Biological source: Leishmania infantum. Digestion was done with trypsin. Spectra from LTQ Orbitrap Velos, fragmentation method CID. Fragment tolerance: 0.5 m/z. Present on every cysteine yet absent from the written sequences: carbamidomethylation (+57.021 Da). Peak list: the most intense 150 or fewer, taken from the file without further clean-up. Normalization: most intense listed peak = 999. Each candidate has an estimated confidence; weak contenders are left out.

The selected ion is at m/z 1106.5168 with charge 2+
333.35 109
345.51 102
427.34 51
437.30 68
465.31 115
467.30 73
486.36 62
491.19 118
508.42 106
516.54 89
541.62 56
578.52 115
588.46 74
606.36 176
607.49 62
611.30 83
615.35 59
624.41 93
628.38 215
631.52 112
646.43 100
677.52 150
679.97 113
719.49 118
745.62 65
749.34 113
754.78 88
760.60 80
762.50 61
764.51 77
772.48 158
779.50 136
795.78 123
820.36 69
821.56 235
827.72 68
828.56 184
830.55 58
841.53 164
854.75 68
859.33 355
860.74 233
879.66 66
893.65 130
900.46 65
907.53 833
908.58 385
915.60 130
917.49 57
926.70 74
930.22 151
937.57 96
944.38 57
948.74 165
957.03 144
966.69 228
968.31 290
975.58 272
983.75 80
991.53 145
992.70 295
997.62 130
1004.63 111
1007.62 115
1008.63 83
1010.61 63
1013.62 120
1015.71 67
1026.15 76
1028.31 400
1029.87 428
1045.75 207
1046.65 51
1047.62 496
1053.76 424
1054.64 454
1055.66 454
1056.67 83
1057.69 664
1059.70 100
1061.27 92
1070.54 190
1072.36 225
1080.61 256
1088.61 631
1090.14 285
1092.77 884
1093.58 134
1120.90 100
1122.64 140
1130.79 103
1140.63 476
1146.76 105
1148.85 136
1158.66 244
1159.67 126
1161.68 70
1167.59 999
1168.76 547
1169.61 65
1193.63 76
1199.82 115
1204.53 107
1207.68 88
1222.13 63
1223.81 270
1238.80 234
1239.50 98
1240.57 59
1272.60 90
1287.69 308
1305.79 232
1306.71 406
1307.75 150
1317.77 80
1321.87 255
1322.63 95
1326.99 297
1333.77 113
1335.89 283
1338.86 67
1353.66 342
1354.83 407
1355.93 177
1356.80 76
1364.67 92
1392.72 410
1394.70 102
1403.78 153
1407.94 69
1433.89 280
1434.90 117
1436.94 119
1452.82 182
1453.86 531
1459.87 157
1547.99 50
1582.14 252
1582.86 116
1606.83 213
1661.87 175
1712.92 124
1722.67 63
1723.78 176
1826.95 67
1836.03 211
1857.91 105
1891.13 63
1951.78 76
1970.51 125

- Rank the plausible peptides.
  DALSDEEVDALFSTLDTENK
Conf.: 99%

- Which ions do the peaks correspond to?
  y10+ = 1167.59, y8+ = 907.53, y10+ isotope = 1168.76, b11-H2O+ = 1140.63, y9+ = 1054.64, b13+ = 1392.72, y8+ isotope = 908.58, b8+ = 859.33, y12+ = 1353.66, b12-H2O+ = 1287.69, b11+ = 1158.66, y11+ = 1238.80, b12+ = 1305.79, b15+ = 1606.83, y13+ = 1452.82, y5+ = 606.36, b8-H2O+ = 841.53, y12++ = 677.52, y17++ = 957.03, b11+ isotope = 1159.67, y18++ = 1013.62, y6+ = 719.49, y4+ = 491.19, b6+ = 631.52, b18+ = 1951.78, y5-H2O+ = 588.46, y7+ = 820.36, y5+ isotope = 607.49